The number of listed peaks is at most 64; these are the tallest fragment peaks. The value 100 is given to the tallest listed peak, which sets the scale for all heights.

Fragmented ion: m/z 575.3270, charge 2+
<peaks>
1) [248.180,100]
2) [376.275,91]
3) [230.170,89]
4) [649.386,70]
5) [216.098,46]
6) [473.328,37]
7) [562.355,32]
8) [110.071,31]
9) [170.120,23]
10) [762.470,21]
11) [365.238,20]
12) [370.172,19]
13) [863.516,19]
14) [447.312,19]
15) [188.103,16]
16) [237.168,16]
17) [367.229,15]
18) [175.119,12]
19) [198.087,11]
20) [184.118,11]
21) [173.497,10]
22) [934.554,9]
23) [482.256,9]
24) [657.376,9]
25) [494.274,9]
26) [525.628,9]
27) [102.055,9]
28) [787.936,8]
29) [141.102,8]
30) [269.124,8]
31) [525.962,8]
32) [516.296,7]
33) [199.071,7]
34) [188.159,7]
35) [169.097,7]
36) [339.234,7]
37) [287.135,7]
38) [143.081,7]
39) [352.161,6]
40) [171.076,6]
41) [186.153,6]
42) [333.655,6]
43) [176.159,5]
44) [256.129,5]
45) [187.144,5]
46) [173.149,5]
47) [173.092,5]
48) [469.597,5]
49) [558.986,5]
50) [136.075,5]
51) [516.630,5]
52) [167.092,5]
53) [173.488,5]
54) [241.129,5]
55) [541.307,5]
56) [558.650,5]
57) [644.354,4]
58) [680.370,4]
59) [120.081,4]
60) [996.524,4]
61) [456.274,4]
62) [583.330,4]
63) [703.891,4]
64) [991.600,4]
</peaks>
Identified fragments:
a2 188.103
b2-H2O 198.087
b2-NH3 199.071
b2 216.098
tag ion 230.170
b3-H2O 269.124
b3 287.135
b4-H2O 370.172
y1 376.275
y2 562.355
y3 649.386
y4 762.470
y5 863.516
y6 934.554
Call: NTATISWK(+229.16) - 99%
Mods: a TMT 6/10/11-plex tag on K8; Elemental formula: C49[13C]4H85N12[15N]O15; Precursor error: +0.2 ppm; Intensity explained: 46%; Bond coverage: 6 of 7; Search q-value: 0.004; Measured neutral mass: 1148.639 Da

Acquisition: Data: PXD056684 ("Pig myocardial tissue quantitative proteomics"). The sample under study is from Sus scrofa domesticus. Sample details: strain: Large White; material: myocardial tissue. The proteins underwent trypsin digestion. Data were collected with HCD fragmentation on Orbitrap Fusion.